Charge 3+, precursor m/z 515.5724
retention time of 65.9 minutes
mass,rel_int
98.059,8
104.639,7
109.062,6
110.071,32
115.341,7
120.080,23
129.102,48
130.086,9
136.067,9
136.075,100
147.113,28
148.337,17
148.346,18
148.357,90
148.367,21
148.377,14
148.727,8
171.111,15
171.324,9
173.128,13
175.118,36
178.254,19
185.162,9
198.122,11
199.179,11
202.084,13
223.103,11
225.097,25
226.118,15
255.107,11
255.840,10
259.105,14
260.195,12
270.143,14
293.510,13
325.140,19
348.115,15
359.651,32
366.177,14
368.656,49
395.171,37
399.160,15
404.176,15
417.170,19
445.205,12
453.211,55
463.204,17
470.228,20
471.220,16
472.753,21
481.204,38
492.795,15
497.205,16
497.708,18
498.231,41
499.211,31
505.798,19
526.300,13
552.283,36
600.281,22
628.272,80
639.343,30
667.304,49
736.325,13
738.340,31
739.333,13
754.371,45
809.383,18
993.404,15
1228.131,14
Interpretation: HIDDFYDSYNKK
Match confidence: firm
Modified residues: none
Precursor mass error: +0.7 ppm
Share of listed intensity explained: 34%
Neutral mass: 1543.695 Da
Residues the ladder does not order: H1-D3, Y9-K11
Peak assignments: Imm-Y at 136.075, b5 at 628.272, a4 at 453.211, y1-H2O at 129.102, y6 at 754.371, b4 at 481.204, Imm-H at 110.071, y5 at 639.343, y1 at 147.113, Imm-F at 120.080, a5 at 600.281, b8^2+ M+1 at 497.708, b8^2+ at 497.205, b3 at 366.177, y1-NH3 at 130.086

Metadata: Sample details: organism: Saccharomyces cerevisiae. Digested with trypsin. Ion dissociation was performed by HCD.